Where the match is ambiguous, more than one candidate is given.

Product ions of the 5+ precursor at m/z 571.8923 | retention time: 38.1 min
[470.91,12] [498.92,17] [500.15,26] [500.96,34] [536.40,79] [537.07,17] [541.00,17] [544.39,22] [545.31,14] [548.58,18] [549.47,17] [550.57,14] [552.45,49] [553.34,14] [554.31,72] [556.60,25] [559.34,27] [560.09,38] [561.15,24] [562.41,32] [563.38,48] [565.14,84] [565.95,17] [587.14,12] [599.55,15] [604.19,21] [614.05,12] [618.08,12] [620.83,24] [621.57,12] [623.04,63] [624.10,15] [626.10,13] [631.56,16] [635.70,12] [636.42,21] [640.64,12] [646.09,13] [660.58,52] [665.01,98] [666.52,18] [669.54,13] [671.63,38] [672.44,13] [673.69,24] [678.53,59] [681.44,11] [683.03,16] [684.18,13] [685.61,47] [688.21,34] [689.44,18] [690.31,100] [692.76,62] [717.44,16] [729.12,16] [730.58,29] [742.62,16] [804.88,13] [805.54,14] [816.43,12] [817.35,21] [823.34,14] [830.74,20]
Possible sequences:
1) VTDKDGNEHTVTVSKDEGVRPTTLEK [fairly high]
Calculated mass: 2854.4308 Da
Intensity explained: 13%
Bonds covered: 5 of 25
Residues whose order the peaks leave open: V1-D5, G6-V11, T12-S14, K15-V19, P21-K26
Fragment annotation: [(554.31, "y15^3"), (559.34, "b5"), (671.63, "b19^3"), (688.21, "y6"), (730.58, "y13^2 or b7"), (742.62, "b14^2"), (830.74, "y15^2")]

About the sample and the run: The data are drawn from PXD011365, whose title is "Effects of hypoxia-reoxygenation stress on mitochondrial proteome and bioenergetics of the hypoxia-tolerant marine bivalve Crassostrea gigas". The biological material was derived from Magallana gigas. Protein cleavage by trypsin. MS/MS fragmentation: CID. Fragment masses are of low resolution, good to about 0.5 m/z.